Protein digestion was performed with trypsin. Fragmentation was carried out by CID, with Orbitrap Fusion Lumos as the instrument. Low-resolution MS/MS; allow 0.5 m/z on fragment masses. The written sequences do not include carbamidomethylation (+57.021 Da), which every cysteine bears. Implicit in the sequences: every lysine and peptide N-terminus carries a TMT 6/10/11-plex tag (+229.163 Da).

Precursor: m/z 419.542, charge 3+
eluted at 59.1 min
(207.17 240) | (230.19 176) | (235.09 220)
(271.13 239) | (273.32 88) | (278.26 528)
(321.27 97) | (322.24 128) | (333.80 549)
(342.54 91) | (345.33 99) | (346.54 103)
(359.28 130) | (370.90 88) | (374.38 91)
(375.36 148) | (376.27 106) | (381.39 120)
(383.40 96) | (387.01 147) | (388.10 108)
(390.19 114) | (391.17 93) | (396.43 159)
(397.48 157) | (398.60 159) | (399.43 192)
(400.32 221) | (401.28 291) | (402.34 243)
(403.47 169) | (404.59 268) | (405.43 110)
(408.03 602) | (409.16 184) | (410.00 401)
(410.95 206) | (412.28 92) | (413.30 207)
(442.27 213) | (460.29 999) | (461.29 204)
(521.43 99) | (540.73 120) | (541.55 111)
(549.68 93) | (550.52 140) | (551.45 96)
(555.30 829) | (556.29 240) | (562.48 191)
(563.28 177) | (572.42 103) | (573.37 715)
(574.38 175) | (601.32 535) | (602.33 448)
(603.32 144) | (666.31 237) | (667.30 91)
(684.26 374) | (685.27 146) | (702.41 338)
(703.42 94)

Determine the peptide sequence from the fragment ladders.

At charge 3+, a precursor m/z of 419.542 gives a neutral mass of 1255.604 Da.

The y ions, taken from the C-terminus, build up from water plus a proton (19.018):
y2 271.13: +252.11 = possibly D + H (order not shown)
y3 408.03: +136.90 = H
y4 555.30: +147.27 = F
y5 684.26: +128.96 = E
From the final y ion to the whole peptide (MH+): 572.35 = an unassigned stretch

b series | from N-terminus | start H+ (1.007):
b1 359.28: +358.27 = E with the terminal +229.16
b2 460.29: +101.01 = T
b3 573.37: +113.08 = L/I
b4 702.41: +129.04 = E

These steps get as far as ETLEFH(252.11 Da), leaving the gaps open. I and L are not distinguished.

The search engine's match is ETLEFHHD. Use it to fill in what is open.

252.11: HD, 252.086 by calculation
The peptide's calculated mass is 1255.604 Da.

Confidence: 99%
Annotation: 271.13: y2, 408.03: y3, 555.30: y4, 278.26: y4²⁺, 684.26: y5, 399.43: y6²⁺, 359.28: b1, 460.29: b2, 573.37: b3, 702.41: b4, 562.48: b7²⁺, 442.27: b2-H2O, 390.19: y3-H2O or y6-H2O²⁺, 409.16: y3 isotope, 461.29: b2 isotope, 556.29: y4 isotope, 574.38: b3 isotope, 685.27: y5 isotope, 703.42: b4 isotope